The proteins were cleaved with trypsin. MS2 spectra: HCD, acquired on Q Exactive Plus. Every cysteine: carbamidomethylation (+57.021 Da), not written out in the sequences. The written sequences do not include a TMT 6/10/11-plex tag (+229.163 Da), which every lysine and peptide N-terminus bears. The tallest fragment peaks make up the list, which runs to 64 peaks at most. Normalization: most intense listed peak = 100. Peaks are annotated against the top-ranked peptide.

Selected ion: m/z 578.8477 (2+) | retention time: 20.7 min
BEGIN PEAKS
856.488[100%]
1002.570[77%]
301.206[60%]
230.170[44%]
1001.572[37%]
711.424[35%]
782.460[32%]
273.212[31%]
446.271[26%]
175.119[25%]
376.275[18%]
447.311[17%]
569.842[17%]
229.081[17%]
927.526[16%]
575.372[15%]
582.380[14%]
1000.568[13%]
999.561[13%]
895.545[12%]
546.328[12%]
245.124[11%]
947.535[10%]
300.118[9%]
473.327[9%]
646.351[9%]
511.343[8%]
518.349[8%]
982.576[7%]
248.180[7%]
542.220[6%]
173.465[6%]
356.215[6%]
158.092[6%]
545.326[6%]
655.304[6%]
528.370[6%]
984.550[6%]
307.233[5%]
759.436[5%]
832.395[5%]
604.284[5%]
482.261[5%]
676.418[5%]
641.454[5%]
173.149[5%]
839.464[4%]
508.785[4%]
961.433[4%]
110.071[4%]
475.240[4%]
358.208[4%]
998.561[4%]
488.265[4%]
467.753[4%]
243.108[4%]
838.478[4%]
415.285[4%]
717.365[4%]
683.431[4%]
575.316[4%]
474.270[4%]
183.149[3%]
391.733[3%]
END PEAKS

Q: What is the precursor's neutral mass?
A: Computed: 1155.681 Da. Method: (m/z − 1.00728) × 2.

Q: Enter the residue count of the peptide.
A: 9 amino acid residues.

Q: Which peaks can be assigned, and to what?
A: y1-17 at 158.09, y1 at 175.12, tag ion at 230.17, y2-17 at 245.12, a1 at 273.21, b1 at 301.21, y3-17 at 358.21, y4 at 446.27, int. PLAEA at 482.26, b3 at 511.34, parent-18(2+) at 569.84, y5 at 575.32, b4 at 582.38, y6 at 646.35, a5 at 683.43, b5 at 711.42, y7 at 759.44, b6 at 782.46, y8-18 at 838.48, y8-17 at 839.46, y8 at 856.49, b7 at 895.55, b8 at 982.58

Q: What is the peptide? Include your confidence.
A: {"APLAEALSR": 0.99}